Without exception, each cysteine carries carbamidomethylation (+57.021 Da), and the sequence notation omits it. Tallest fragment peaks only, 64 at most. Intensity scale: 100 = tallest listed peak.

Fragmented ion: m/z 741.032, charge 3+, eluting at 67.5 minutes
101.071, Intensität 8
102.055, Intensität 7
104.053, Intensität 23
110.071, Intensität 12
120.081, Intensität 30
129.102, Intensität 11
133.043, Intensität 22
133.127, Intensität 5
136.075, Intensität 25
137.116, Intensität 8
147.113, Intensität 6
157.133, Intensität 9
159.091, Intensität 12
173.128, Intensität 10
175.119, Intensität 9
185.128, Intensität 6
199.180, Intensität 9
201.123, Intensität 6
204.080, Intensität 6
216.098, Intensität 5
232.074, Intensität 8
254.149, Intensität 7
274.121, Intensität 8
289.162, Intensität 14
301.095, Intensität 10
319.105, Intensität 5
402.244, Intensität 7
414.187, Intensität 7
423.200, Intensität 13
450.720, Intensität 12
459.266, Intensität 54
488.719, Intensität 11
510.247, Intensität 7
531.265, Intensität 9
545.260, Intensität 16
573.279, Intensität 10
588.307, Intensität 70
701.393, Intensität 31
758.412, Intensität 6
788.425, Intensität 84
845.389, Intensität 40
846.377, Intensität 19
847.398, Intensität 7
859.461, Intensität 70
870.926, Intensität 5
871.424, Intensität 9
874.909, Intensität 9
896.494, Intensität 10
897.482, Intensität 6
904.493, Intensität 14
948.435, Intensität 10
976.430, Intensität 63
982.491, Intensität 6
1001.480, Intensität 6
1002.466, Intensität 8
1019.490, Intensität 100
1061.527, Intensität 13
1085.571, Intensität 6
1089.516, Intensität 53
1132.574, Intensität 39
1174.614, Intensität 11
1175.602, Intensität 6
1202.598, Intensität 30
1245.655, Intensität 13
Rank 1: MRGVESQGMLLCASIEGINR - firm, 99%
Calculated monoisotopic mass: 2220.0813 Da
Explained intensity: 76%
Backbone bonds with an ion: 13 of 19
Species: Homo sapiens
Measured neutral mass: 2220.074 Da
Annotated peaks:
101.071  Imm-Q
102.055  Imm-E
104.053  Imm-M
133.043  Imm-C(cam)
173.128  internal SI-CO
175.119  y1
201.123  internal SI
204.080  internal CA-CO
216.098  internal SQ
232.074  internal CA
274.121  internal LC
289.162  y2
301.095  internal CAS-H2O
319.105  internal CAS
402.244  y3
423.200  b8++
459.266  y4
488.719  b9++
510.247  y9++
545.260  b10++
573.279  b5
588.307  y5
701.393  y6
788.425  y7
845.389  b8
859.461  y8
948.435  a9
976.430  b9
1001.480  y9-H2O
1002.466  y9-NH3
1019.490  y9
1061.527  a10
1089.516  b10
1132.574  y10
1202.598  b11
1245.655  y11

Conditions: Sample organism: Homo sapiens. The sample: extract: whole proteome; method: triplex SILAC (light/medium/heavy), basic reversed-phase fractionation, Q Exactive; silac mix: light lenalidomide 1 uM, medium lenalidomide 10 uM, heavy DMSO; fraction: 15. Digestion enzyme: trypsin. Precursors were fragmented using HCD.